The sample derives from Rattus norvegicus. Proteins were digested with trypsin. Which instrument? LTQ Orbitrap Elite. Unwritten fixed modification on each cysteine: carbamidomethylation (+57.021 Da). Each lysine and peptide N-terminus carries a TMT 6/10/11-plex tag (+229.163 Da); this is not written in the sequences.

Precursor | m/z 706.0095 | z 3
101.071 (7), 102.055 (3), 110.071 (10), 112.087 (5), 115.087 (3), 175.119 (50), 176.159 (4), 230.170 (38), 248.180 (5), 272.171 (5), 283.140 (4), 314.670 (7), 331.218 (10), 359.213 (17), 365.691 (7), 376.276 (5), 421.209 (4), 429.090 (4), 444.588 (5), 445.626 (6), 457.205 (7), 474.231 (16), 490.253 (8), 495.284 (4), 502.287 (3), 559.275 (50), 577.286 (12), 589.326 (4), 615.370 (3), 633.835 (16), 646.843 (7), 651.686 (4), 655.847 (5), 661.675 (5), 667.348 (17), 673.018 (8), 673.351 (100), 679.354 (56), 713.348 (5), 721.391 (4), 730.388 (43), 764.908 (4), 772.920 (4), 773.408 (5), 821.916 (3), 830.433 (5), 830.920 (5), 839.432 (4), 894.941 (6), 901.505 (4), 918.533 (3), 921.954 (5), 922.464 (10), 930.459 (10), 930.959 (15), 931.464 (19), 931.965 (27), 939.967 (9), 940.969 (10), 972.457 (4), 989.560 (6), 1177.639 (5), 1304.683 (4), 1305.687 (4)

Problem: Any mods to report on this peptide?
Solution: Yes, it bears phosphorylation on S3.

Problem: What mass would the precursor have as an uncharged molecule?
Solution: The calculation (m/z − 1.00728) × 3 returns 2115.007 Da.

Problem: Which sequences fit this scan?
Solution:
* EMS(ph)PGQSTASKPSDR: 0.99

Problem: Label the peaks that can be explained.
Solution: Imm-Q (101.071) | Imm-E (102.055) | Imm-R-NH3 (112.087) | y1 (175.119) | intact tag (230.170) | PGQ internal (283.140) | a1 (331.218) | b1 (359.213) | y4-NH3 (457.205) | y4 (474.231) | b2 (490.253) | y7 2+ (495.284) | b3-H3PO4 (559.275) | y9 2+ (589.326) | p-H3PO4 3+ (673.351) | b5-H3PO4 (713.348) | y12-H2O 2+ (721.391) | y12 2+ (730.388) | y13-H3PO4 2+ (764.908) | b11-H3PO4 2+ (772.920) | b14-H3PO4 2+ (922.464) | y7 (989.560) | y9 (1177.639) | y10 (1305.687)

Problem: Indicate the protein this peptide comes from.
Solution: Guanine nucleotide-binding protein-like 3 (Gnl3, Q811S9), residues 503 to 517.

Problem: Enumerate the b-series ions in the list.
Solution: b1 and b2.

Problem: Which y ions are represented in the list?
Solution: y1, y4, y7, y9, y10 and y12.